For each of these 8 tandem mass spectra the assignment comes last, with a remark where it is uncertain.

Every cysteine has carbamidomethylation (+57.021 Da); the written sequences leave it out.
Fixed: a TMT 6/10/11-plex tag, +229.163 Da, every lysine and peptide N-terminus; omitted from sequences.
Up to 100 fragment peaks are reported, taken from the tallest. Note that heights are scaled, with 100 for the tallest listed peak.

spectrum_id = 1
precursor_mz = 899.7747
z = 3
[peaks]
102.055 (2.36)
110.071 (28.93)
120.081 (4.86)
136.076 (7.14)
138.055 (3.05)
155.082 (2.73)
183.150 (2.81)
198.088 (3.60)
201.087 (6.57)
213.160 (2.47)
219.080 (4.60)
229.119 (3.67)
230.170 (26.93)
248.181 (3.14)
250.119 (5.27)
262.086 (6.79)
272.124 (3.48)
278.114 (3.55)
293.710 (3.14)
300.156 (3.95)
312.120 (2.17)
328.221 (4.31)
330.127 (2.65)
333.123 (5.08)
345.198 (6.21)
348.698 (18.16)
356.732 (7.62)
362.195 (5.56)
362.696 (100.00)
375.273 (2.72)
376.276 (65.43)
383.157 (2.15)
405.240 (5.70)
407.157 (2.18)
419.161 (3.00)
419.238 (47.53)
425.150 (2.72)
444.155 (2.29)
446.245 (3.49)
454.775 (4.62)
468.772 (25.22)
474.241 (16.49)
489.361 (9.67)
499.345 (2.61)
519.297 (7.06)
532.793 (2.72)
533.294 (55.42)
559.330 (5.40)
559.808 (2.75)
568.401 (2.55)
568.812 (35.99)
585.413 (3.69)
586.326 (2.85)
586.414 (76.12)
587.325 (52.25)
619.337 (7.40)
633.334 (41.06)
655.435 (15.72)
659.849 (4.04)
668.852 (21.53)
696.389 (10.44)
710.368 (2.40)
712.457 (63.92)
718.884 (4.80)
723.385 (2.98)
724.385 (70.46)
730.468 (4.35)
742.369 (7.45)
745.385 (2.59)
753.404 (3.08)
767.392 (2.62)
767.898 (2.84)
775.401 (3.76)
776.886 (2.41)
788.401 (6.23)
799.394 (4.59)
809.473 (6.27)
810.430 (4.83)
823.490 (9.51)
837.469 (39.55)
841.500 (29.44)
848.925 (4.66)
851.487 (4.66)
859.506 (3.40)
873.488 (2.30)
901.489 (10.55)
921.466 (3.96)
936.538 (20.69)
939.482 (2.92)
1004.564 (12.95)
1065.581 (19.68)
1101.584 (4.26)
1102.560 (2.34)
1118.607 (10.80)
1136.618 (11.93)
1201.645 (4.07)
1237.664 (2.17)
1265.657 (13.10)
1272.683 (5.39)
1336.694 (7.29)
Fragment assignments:
| m/z | ion |
|---|---|
| 376.276 | y1 |
| 489.361 | y2 |
| 586.414 | y3 |
| 293.710 | y3²⁺ |
| 810.430 | y5 |
| 939.482 | y6 |
| 345.198 | b1 |
| 474.241 | b2 |
| 587.325 | b3 |
| 724.385 | b4 |
| 362.696 | b4²⁺ |
| 837.469 | b5 |
| 419.238 | b5²⁺ |
| 568.401 | y3-H2O |
| 655.435 | y4-H3PO4 |
| 328.221 | y4-H3PO4²⁺ |
| 712.457 | y5-H3PO4 |
| 356.732 | y5-H3PO4²⁺ |
| 841.500 | y6-H3PO4 |
| 921.466 | y6-H2O |
| 1004.564 | y7-H3PO4 |
| 1118.607 | y8-H3PO4 |
| 559.808 | y8-H3PO4²⁺ |
| 446.245 | a2 |
| 559.330 | a3 |
| 696.389 | a4 |
| 809.473 | a5 |
| 201.087 | internal EA |
| 250.119 | internal NY-CO |
| 272.124 | internal AEA |
| 278.114 | internal NY |
| 312.120 | internal EAE-H2O |
| 330.127 | internal EAE |
| 407.157 | internal NYE |
| 102.055 | immonium E |
| 110.071 | immonium H |
| 136.076 | immonium Y |
| 230.170 | whole tag |
Likeliest peptide: DELHIIEAEAMNYEGS(+79.97)PIK
Chance of being right: 0.90
Calculated monoisotopic mass: 2696.3174 Da | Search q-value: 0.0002 | Taxon: Rattus norvegicus

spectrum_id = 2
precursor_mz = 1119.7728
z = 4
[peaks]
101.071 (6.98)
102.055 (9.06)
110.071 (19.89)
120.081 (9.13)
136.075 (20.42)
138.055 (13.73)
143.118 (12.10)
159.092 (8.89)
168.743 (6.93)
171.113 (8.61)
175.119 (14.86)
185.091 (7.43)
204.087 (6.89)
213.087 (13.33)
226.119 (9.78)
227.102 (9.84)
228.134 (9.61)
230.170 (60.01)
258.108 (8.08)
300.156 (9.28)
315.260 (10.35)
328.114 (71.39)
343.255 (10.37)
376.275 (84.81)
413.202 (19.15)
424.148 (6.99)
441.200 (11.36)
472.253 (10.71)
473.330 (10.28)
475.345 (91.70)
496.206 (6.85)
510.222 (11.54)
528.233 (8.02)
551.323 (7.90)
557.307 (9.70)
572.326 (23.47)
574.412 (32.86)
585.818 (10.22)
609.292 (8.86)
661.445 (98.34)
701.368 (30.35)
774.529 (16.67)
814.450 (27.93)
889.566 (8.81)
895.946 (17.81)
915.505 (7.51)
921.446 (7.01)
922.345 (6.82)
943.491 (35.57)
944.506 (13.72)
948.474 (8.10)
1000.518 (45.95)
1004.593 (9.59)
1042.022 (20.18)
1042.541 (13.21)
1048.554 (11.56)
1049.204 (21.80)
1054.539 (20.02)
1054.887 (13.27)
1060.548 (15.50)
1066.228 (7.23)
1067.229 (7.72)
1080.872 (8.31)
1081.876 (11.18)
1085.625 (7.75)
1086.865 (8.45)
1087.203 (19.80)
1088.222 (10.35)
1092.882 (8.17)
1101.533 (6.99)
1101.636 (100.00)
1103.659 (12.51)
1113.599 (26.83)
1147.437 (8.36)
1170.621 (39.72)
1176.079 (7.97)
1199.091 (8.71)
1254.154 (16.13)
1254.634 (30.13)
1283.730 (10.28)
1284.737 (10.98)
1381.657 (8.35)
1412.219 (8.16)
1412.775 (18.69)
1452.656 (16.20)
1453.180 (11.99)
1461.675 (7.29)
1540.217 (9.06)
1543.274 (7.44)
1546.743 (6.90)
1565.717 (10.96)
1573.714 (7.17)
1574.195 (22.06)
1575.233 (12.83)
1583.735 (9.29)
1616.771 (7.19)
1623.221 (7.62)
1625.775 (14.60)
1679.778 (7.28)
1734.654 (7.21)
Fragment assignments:
| m/z | ion |
|---|---|
| 376.275 | y1 |
| 475.345 | y2 |
| 574.412 | y3 |
| 661.445 | y4 |
| 774.529 | y5 |
| 889.566 | y6 |
| 1004.593 | y7 |
| 1101.636 | y8 |
| 551.323 | y8²⁺ |
| 343.255 | b1 |
| 572.326 | b3 |
| 701.368 | b4 |
| 814.450 | b5 |
| 943.491 | b6 |
| 1000.518 | b7 |
| 1113.599 | b8 |
| 1170.621 | b9 |
| 948.474 | y15-H3PO4²⁺ |
| 1176.079 | b21-NH3²⁺ |
| 1452.656 | b25-NH3²⁺ |
| 315.260 | a1 |
| 915.505 | a6 |
| 143.118 | internal GL-CO |
| 171.113 | internal GL |
| 185.091 | internal PD-CO |
| 213.087 | internal PD |
| 228.134 | internal GLG |
| 258.108 | internal GEA |
| 300.156 | internal LEG |
| 328.114 | internal PDD |
| 441.200 | internal LPDD |
| 528.233 | internal PDDIS |
| 102.055 | immonium E |
| 136.075 | immonium Y |
| 230.170 | whole tag |
Likeliest peptide: INDELEGLGLEGGSEGEAPRDDCYDSSS(+79.97)LPDDISVVK
Chance of being right: 0.30
Runners-up: INDELEGLGLEGGSEGEAPRDDCYDS(+79.97)SSLPDDISVVK, probability 0.25; INDELEGLGLEGGS(+79.97)EGEAPRDDCYDSSSLPDDISVVK, probability 0.20; INDELEGLGLEGGSEGEAPRDDCYDSS(+79.97)SLPDDISVVK, probability 0.20
These differ only in where the modification sits.
Taxon: Rattus norvegicus

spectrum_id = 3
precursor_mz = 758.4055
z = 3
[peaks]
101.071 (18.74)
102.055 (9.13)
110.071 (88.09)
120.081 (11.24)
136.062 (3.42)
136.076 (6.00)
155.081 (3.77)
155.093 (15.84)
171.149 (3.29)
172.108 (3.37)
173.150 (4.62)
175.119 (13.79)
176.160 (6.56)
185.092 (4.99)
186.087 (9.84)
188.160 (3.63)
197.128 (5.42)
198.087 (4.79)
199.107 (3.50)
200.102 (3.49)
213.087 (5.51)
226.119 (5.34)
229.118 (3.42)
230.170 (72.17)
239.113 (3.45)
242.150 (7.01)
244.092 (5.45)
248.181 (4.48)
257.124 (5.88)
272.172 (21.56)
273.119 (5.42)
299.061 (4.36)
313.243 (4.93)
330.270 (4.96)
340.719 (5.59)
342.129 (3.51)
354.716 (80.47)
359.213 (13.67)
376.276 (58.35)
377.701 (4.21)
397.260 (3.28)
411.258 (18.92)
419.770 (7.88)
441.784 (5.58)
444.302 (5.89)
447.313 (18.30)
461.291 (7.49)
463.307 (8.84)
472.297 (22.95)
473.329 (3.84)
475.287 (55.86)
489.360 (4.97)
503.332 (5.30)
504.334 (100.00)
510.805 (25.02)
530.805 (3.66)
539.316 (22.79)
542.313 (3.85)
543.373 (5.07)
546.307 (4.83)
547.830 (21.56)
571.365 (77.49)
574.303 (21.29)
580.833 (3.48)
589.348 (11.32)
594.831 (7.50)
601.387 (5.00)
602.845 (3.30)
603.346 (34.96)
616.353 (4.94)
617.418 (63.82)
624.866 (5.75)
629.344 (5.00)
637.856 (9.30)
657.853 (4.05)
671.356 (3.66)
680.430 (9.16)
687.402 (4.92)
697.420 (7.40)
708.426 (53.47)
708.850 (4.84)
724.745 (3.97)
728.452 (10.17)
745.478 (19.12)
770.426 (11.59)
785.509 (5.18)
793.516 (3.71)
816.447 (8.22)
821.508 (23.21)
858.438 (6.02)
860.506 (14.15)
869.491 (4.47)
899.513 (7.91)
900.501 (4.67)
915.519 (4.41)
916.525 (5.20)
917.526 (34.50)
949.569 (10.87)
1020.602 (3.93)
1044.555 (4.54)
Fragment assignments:
| m/z | ion |
|---|---|
| 376.276 | y1 |
| 504.334 | y2 |
| 708.426 | y4 |
| 354.716 | y4²⁺ |
| 821.508 | y5 |
| 411.258 | y5²⁺ |
| 949.569 | y6 |
| 475.287 | y6²⁺ |
| 1044.555 | b8 |
| 101.071 | immonium Q |
| 102.055 | immonium E |
| 120.081 | immonium F |
| 230.170 | whole tag |
Likeliest peptide: TAEAQSNLLS(+79.97)QLFGQK
Chance of being right: 0.65
Runners-up: TAEAQS(+79.97)NLLSQLFGQK, probability 0.20; other, probability 0.15
These differ only in where the modification sits.

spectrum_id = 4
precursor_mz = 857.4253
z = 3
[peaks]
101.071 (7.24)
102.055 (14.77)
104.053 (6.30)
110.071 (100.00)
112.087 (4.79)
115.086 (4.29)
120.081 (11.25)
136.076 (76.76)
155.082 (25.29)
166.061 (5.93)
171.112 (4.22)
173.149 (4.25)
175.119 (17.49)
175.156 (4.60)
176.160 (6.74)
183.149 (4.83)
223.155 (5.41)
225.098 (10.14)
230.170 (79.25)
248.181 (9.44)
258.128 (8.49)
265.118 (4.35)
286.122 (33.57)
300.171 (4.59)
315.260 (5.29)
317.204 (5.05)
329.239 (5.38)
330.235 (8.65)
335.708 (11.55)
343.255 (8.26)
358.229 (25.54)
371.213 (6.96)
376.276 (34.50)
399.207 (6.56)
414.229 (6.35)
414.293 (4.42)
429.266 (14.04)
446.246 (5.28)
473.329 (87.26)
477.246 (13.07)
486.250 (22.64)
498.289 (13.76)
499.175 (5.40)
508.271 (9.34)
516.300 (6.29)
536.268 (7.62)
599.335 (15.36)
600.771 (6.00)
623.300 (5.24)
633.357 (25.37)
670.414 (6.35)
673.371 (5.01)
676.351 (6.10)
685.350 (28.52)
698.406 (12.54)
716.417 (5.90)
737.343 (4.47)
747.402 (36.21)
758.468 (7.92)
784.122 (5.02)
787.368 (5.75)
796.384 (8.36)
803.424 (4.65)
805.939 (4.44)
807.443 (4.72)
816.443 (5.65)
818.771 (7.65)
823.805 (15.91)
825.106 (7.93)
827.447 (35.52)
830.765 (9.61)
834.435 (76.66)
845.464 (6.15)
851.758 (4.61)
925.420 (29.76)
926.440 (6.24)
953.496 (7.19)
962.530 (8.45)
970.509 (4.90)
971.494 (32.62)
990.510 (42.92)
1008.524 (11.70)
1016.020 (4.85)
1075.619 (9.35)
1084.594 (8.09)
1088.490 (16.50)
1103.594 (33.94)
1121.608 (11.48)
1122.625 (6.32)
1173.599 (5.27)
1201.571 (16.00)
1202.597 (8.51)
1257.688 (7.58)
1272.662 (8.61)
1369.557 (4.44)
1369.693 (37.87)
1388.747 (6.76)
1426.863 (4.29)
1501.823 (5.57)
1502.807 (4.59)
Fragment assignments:
| m/z | ion |
|---|---|
| 376.276 | y1 |
| 473.329 | y2 |
| 633.357 | y3 |
| 747.402 | y4 |
| 834.435 | y5 |
| 971.494 | y6 |
| 486.250 | y6²⁺ |
| 1369.693 | y10 |
| 685.350 | y10²⁺ |
| 358.229 | b1 |
| 429.266 | b2 |
| 516.300 | b3 |
| 796.384 | b5 |
| 925.420 | b6 |
| 1088.490 | b7 |
| 1201.571 | b8 |
| 477.246 | y6-H2O²⁺ |
| 676.351 | y10-H2O²⁺ |
| 498.289 | b3-H2O |
| 599.335 | b4-H3PO4 |
| 698.406 | b5-H3PO4 |
| 827.447 | b6-H3PO4 |
| 990.510 | b7-H3PO4 |
| 1103.594 | b8-H3PO4 |
| 330.235 | a1 |
| 155.082 | internal PG |
| 225.098 | internal HS |
| 286.122 | internal PGM |
| 399.207 | internal LPGM |
| 499.175 | internal HSNC |
| 536.268 | internal PGMLH |
| 623.300 | internal PGMLHS |
| 101.071 | immonium Q |
| 102.055 | immonium E |
| 104.053 | immonium M |
| 110.071 | immonium H |
| 136.076 | immonium Y |
| 230.170 | whole tag |
Likeliest peptide: QAST(+79.97)VEYLPGMLHSNCPK
Chance of being right: 0.55
Runners-up: QAS(+79.97)TVEYLPGMLHSNCPK, probability 0.45
These differ only in where the modification sits.

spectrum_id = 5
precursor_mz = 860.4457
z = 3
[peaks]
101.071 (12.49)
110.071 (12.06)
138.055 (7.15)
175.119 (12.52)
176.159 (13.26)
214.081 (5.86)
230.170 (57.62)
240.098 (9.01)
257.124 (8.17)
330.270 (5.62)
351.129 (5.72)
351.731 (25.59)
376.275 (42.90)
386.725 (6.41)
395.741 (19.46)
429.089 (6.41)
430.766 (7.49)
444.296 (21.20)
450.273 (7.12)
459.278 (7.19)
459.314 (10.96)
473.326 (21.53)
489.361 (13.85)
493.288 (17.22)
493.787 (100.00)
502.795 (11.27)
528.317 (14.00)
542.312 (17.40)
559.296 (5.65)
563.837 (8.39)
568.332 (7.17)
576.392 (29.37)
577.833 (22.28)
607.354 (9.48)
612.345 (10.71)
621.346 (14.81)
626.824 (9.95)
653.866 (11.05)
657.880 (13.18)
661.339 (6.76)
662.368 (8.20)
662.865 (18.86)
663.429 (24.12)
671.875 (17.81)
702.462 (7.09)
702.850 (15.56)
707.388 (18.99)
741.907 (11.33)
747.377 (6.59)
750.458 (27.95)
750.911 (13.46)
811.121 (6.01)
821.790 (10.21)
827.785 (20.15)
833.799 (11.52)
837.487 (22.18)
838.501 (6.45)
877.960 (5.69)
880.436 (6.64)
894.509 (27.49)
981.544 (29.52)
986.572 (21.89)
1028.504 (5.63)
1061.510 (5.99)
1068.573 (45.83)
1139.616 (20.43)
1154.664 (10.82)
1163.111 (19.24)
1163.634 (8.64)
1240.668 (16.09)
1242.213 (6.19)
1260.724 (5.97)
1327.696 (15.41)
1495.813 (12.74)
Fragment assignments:
| m/z | ion |
|---|---|
| 376.275 | y1 |
| 489.361 | y2 |
| 576.392 | y3 |
| 663.429 | y4 |
| 750.458 | y5 |
| 837.487 | y6 |
| 894.509 | y7 |
| 981.544 | y8 |
| 1068.573 | y9 |
| 1139.616 | y10 |
| 1240.668 | y11 |
| 1327.696 | y12 |
| 702.462 | b2 |
| 351.731 | b2²⁺ |
| 430.766 | b4²⁺ |
| 459.278 | b5²⁺ |
| 626.824 | b8²⁺ |
| 450.273 | b5-H2O²⁺ |
| 986.572 | b6-H3PO4 |
| 493.787 | b6-H3PO4²⁺ |
| 542.312 | b7-H3PO4²⁺ |
| 1154.664 | b8-H3PO4 |
| 577.833 | b8-H3PO4²⁺ |
| 621.346 | b9-H3PO4²⁺ |
| 661.339 | b9-H2O²⁺ |
| 671.875 | b10-H3PO4²⁺ |
| 707.388 | b11-H3PO4²⁺ |
| 747.377 | b11-H2O²⁺ |
| 750.911 | b12-H3PO4²⁺ |
| 827.785 | parent-H3PO4³⁺ |
| 230.170 | whole tag |
Likeliest peptide: KDASGS(+79.97)PASTASSGSSSSLK
Chance of being right: 0.98
Calculated monoisotopic mass: 2578.3096 Da | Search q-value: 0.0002

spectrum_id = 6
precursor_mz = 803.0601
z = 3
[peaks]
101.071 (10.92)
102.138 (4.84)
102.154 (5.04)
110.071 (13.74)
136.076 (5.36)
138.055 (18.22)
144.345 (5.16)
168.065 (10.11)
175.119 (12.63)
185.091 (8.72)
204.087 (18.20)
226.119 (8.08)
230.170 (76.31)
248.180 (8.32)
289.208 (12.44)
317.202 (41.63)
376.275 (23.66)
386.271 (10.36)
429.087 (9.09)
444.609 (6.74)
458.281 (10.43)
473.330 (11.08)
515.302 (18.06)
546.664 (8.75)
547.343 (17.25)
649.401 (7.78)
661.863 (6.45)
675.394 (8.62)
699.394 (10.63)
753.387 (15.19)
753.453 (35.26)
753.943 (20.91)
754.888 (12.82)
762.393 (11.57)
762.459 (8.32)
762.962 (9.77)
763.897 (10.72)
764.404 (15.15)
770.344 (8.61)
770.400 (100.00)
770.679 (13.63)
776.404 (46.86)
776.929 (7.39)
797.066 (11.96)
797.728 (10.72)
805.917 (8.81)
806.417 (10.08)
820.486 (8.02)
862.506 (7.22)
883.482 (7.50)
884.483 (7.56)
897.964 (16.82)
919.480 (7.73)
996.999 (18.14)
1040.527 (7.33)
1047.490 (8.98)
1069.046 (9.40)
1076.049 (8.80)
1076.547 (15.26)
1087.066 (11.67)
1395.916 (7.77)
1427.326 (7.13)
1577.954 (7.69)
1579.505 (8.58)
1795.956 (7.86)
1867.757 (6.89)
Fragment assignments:
| m/z | ion |
|---|---|
| 376.275 | y1 |
| 547.343 | y4 |
| 919.480 | y7 |
| 317.202 | b1 |
| 515.302 | b3 |
| 699.394 | b5 |
| 883.482 | b7 |
| 805.917 | y14-H3PO4²⁺ |
| 897.964 | y16-H3PO4²⁺ |
| 996.999 | y18-H3PO4²⁺ |
| 753.387 | b13-H3PO4²⁺ |
| 289.208 | a1 |
| 770.400 | parent-H3PO4³⁺ |
| 797.066 | parent-H2O³⁺ |
| 101.071 | immonium Q |
| 230.170 | whole tag |
| 806.417 | y14-H3PO4²⁺ isotope |
| 884.483 | b7 isotope |
Likeliest peptide: SPTPSPSPARNS(+79.97)DQEGGGK
Chance of being right: 0.75
Runners-up: SPTPSPS(+79.97)PARNSDQEGGGK, probability 0.10
These differ only in where the modification sits.
Taxon: Rattus norvegicus

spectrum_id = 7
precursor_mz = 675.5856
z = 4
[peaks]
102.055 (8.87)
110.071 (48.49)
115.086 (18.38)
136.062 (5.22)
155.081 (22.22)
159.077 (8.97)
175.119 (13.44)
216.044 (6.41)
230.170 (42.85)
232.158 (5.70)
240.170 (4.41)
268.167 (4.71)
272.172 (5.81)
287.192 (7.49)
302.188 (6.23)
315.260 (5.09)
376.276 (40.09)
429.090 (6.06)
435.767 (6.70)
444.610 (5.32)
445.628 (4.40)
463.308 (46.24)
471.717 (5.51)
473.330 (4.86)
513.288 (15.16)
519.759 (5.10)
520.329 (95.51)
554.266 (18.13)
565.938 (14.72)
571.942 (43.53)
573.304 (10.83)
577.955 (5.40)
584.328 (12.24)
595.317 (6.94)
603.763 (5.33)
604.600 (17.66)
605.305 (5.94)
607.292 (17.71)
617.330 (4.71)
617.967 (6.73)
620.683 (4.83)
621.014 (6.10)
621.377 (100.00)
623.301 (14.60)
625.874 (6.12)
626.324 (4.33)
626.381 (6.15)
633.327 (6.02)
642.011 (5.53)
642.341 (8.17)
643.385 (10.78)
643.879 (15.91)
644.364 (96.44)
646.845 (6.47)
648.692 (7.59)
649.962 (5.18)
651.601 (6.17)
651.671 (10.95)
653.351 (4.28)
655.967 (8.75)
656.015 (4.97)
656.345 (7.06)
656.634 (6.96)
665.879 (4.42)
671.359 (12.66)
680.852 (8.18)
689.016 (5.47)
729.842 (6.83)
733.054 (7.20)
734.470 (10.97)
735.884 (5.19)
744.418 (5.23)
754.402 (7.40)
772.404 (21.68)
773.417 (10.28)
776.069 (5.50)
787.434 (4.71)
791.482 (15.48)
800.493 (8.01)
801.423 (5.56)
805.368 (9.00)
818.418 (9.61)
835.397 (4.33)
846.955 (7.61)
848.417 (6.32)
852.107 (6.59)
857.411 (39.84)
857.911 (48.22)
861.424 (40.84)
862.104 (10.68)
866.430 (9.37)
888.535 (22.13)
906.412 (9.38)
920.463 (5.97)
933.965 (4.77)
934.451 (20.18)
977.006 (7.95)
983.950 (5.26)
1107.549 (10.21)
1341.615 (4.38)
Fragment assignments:
| m/z | ion |
|---|---|
| 376.276 | y1 |
| 463.308 | y2 |
| 232.158 | y2²⁺ |
| 520.329 | y3 |
| 621.377 | y4 |
| 791.482 | y6 |
| 888.535 | y7 |
| 287.192 | b1 |
| 513.288 | b3 |
| 584.328 | b4 |
| 671.359 | b5 |
| 772.404 | b6 |
| 519.759 | b8²⁺ |
| 604.600 | b14³⁺ |
| 655.967 | b16³⁺ |
| 302.188 | y4-H2O²⁺ |
| 435.767 | y7-H2O²⁺ |
| 846.955 | y14-H3PO4²⁺ |
| 653.351 | b5-H2O |
| 554.266 | b9-H3PO4²⁺ |
| 857.411 | b14-H3PO4²⁺ |
| 934.451 | b16-H3PO4²⁺ |
| 155.081 | internal PG |
| 159.077 | internal AS |
| 268.167 | internal PGL |
| 607.292 | internal PRHTD |
| 102.055 | immonium E |
| 110.071 | immonium H |
| 230.170 | whole tag |
| 857.911 | b14-H3PO4²⁺ isotope |
Likeliest peptide: GPEASTHES(+79.97)PRHTDPGLTGSK
Chance of being right: 0.98
Calculated monoisotopic mass: 2698.3118 Da | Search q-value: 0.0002 | Taxon: Rattus norvegicus

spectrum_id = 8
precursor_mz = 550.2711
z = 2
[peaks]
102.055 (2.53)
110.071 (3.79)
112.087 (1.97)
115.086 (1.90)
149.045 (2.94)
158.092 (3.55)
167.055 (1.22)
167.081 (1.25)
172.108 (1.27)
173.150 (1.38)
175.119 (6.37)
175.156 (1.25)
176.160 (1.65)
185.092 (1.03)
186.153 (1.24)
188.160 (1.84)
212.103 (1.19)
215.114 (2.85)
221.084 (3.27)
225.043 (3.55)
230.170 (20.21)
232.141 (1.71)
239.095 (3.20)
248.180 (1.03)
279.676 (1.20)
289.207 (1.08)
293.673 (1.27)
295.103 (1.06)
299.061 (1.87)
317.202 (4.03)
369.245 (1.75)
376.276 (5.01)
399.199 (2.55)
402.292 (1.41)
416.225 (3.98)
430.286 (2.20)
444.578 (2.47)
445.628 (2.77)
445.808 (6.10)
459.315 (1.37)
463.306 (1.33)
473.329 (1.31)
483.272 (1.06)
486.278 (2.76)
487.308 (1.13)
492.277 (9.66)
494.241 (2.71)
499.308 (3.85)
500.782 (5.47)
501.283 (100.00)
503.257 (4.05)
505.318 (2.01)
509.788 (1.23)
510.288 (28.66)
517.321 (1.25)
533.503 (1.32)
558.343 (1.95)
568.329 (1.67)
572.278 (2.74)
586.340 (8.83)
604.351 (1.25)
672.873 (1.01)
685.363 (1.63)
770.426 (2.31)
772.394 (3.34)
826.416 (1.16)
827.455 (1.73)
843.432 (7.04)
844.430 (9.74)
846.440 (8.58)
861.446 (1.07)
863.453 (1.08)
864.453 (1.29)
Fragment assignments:
| m/z | ion |
|---|---|
| 175.119 | y1 |
| 232.141 | y2 |
| 416.225 | y4 |
| 503.257 | y5 |
| 317.202 | b1 |
| 430.286 | b2 |
| 158.092 | y1-NH3 |
| 215.114 | y2-NH3 |
| 399.199 | y4-NH3 |
| 572.278 | y6-H3PO4 |
| 685.363 | y7-H3PO4 |
| 499.308 | b3-H3PO4 |
| 586.340 | b4-H3PO4 |
| 770.426 | b6-H3PO4 |
| 289.207 | a1 |
| 402.292 | a2 |
| 501.283 | parent-H3PO4²⁺ |
| 167.081 | internal SP-H2O |
| 185.092 | internal SP |
| 112.087 | immonium R-NH3 |
| 230.170 | whole tag |
Likeliest peptide: SLS(+79.97)SPSGR
Chance of being right: 0.70
Runners-up: SLSS(+79.97)PSGR, probability 0.25
These differ only in where the modification sits.
Taxon: Rattus norvegicus

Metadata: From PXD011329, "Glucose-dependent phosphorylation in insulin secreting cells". In terms of species, the sample is from Rattus norvegicus. Cleavage enzyme: trypsin. Mass spectrometer: LTQ Orbitrap Elite.